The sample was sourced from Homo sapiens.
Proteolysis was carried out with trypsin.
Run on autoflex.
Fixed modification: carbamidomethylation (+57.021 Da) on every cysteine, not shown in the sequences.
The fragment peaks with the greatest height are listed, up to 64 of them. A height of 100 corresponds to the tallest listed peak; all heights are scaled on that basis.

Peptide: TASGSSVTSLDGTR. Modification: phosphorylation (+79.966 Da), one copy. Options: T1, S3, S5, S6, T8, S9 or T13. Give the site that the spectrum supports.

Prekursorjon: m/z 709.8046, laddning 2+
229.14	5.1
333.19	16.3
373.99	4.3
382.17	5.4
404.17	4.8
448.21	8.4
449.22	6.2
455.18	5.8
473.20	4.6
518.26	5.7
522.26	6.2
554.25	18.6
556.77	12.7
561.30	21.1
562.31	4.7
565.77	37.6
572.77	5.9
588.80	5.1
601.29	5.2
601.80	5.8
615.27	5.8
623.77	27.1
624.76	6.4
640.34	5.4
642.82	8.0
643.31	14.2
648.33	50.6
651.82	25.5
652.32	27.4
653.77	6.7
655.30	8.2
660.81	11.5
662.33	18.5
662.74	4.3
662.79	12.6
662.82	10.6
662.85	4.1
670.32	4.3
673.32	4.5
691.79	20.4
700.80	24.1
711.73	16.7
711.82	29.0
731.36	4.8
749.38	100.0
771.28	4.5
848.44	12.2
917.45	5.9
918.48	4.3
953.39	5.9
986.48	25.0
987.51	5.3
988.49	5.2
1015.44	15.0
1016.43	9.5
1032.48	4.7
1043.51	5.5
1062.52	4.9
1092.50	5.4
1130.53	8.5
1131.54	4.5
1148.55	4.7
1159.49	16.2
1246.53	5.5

The answer is S6, corresponding to TASGSS[+79.9663]VTSLDGTR. The ions b5 at 404.17 and y9 at 1015.44 fit S6 and not S5. The assignment to S6 agrees with y7 at 749.38 and y8 at 848.44, while the assignment to T8 does not. The ion evidence from b5 at 404.17, y9 at 1015.44 and y11 at 1159.49 matches a modified S6 and not a modification on S3.

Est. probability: 0.98
What each peak is:
mz,ion
333.19,y3
448.21,y4
561.30,y5
648.33,y6
749.38,y7
848.44,y8
1015.44,y9
1159.49,y11
1246.53,y12
623.77,y12 2+
404.17,b5
771.28,b8
731.36,y7-H2O
917.45,y9-H3PO4
1148.55,y12-H3PO4
473.20,b6-H3PO4
673.32,b8-H3PO4
953.39,b10-H2O
660.81,precursor-H3PO4 2+
700.80,precursor-H2O 2+